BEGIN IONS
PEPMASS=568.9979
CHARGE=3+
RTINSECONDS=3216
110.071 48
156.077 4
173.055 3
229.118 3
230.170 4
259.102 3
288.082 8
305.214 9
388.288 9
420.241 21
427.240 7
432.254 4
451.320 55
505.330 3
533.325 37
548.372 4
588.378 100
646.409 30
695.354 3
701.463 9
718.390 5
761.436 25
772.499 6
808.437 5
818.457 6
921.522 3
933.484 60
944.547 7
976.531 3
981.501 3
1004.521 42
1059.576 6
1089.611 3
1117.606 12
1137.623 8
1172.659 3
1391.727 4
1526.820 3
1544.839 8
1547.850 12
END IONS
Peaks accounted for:
451.320	y(1)
588.378	y(2)
701.463	y(3)
772.499	y(4)
944.547	y(6)
1059.576	y(7)
1172.659	y(8)
420.241	b(1)
533.325	b(2)
646.409	b(3)
761.436	b(4)
818.457	b(5)
933.484	b(6)
1004.521	b(7)
1117.606	b(8)
505.330	a(2)
976.531	a(7)
1089.611	a(8)
173.055	internal-N[+0.9840]G
229.118	internal-IN[+0.9840]
288.082	internal-N[+0.9840]GD
110.071	imm. H
305.214	intact tag
Potential peptides:
#1 [+304.2071]-DIIN[+0.9840]GDAIHK[+304.2071] - near certain, 99%
Chemical formula: C63[13C]14H127N15[15N]4O23
Mass error: +0.9 ppm
Matched intensity: 85%
Backbone bonds with an ion: 9 of 9
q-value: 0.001
Protein: Protein SCAI (Scai, A0A8I6GB80)
Species: Rattus norvegicus
Precursor neutral mass: 1703.972 Da
Residues whose order the peaks leave open: none

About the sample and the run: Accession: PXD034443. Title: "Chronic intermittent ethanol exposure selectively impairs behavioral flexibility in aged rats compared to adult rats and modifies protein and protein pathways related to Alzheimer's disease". Sample species: Rattus norvegicus. Conditions of this sample: material: hippocampus; time: aged (70 weeks old at start); tmt mix: ethanol gavage and water gavage rats; fraction: 19. Proteolytic enzyme: trypsin. Measured on Q Exactive HF.